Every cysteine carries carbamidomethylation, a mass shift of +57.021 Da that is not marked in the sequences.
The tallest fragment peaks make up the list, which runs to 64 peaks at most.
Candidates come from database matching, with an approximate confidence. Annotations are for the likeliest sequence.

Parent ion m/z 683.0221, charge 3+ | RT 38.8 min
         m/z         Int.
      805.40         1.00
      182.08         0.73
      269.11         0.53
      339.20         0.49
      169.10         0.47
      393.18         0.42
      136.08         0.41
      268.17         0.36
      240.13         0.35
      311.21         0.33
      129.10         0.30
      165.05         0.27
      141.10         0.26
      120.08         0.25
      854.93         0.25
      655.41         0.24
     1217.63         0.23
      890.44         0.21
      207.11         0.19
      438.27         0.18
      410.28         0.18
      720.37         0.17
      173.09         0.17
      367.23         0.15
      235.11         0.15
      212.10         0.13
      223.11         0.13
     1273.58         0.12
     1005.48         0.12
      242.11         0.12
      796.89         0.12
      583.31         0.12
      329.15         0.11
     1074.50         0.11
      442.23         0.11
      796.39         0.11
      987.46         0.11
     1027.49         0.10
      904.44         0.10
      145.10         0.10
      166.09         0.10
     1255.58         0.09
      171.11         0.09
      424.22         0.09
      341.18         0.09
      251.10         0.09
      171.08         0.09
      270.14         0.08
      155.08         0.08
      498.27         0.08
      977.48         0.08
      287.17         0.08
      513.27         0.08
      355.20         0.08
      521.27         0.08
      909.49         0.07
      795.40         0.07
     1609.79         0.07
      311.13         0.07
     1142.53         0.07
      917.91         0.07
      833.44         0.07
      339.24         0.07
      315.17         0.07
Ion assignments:
y1 +Y 182.08
y3 +PN 393.18
y4 +K 521.27
y8 890.44
y9 +H 1027.49
y10 +D 1142.53
y15 1609.79
y15(2+) 805.40
y16(2+) +V 854.93
b2 +AP 169.10
b3 +A 240.13
b4 +V 339.20
b5 +V 438.27
y15-18(2+) 796.39
y15-17(2+) 796.89
a2 141.10
a4 311.21
a5 410.28
internal-PG 155.08
internal-AV 171.11
internal-PN 212.10
internal-PGS 242.11
internal-PAV 268.17
internal-VPGS 341.18
internal-PGSL 355.20
internal-PAVV 367.23
internal-PSGQK 498.27
internal-PGSLID 583.31
immonium Y 136.08
First choice: APAVVPGSLIDHPSGQKPNY
Confidence: high, 99%
Formula: C92H143N25O28 | Calculated monoisotopic mass: 2046.0534 Da | Precursor error: -4.4 ppm | Bond coverage: 10 of 19 | Source protein: Protein SEC13 homolog (SEC13, P55735) | Organism: Homo sapiens | Observed mass: 2046.044 Da

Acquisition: The origin of the sample is Homo sapiens. Experimental condition: strain: HEK 293T; extract: chymotrypsin digest. The proteins had been digested by chymotrypsin. Data were collected with HCD fragmentation on Q Exactive.